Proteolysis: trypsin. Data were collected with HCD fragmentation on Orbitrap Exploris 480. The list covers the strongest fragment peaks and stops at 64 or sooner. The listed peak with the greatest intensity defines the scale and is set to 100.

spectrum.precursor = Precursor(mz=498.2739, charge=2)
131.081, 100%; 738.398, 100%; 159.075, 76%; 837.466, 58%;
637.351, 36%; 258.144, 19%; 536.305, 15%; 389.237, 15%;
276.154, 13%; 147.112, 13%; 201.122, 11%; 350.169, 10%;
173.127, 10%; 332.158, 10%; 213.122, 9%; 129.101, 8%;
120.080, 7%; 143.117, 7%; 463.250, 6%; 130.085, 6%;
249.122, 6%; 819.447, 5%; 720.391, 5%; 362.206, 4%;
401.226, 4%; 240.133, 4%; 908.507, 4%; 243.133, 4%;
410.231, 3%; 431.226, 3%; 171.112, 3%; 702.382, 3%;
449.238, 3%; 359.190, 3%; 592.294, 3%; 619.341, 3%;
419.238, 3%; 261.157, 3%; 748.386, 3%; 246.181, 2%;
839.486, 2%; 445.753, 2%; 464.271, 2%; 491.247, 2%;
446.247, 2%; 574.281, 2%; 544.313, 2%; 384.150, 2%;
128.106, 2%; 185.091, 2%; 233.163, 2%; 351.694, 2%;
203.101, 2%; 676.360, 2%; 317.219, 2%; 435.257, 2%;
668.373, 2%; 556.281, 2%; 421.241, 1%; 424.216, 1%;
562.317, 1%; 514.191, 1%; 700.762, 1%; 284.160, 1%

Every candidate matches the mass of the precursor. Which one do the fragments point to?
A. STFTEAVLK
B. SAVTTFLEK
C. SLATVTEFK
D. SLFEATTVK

Answer: B
Count the b and y ions that match: 2 for A, 13 for B, 3 for C and 4 for D.

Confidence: confident
Fragment assignments:
120.08,immonium F
129.10,y1-H2O
130.09,y1-NH3
131.08,a2
143.12,int AV-CO
147.11,y1
159.08,b2
171.11,int AV
173.13,int VT-CO
185.09,int TT-H2O
201.12,int VT
203.10,int TT
233.16,int FL-CO
240.13,b3-H2O
243.13,int LE
249.12,int TF
258.14,b3
261.16,int FL
276.15,y2
332.16,int TTF-H2O
350.17,int TTF
359.19,b4
362.21,int TFL
389.24,y3
410.23,y7-H2O^2+
419.24,y7^2+
445.75,y8-H2O^2+
446.25,y8-NH3^2+
449.24,int VTTF
463.25,int TTFL
491.25,int TFLE
536.31,y4
619.34,y5-H2O
637.35,y5
702.38,b7-H2O
720.39,b7
738.40,y6
837.47,y7
908.51,y8